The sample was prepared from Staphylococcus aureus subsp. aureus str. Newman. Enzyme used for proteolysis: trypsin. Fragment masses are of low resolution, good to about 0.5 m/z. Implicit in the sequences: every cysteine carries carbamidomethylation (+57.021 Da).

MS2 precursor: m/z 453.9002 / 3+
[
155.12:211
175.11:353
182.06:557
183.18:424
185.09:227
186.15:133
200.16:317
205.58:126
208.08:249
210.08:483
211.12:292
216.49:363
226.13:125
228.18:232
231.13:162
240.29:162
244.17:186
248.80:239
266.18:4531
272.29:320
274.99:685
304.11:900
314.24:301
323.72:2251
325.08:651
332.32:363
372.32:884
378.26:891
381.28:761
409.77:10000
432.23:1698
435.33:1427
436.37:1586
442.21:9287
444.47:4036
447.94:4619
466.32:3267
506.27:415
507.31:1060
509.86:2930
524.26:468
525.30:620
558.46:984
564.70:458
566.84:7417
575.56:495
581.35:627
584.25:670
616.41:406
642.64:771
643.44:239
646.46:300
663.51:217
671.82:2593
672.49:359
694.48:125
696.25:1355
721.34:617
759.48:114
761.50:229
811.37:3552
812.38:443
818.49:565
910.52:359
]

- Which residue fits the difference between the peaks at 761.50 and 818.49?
  Difference 56.99, in line with glycine (G) (residue mass 57.02).

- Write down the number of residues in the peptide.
  Length: 12 residues.

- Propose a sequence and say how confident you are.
  QVNSLGDDVKER [99%]

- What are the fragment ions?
  175.11: y1; 200.16: a2; 210.08: b2-18; 228.18: b2; 266.18: y4(2+); 304.11: y2; 314.24: a3; 323.72: y5(2+); 372.32: y6-18(2+) or y10-18(3+); 378.26: y10(3+); 381.28: y6(2+); 409.77: y7(2+); 432.23: y3; 447.94: precursor-18(3+); 466.32: y8(2+); 509.86: y9(2+); 524.26: b5-18; 525.30: b5-17; 566.84: y10(2+); 616.41: y11(2+); 646.46: y5; 696.25: b7-18; 761.50: y6; 811.37: b8-18; 818.49: y7

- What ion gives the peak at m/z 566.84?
  m/z 566.84 is due to y10(2+), that is, the last 10 residues (NSLGDDVKER), charge 2+.

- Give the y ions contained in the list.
  y1, y2, y3, y4, y5, y6, y7, y8, y9, y10 and y11.

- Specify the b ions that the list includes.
  b2.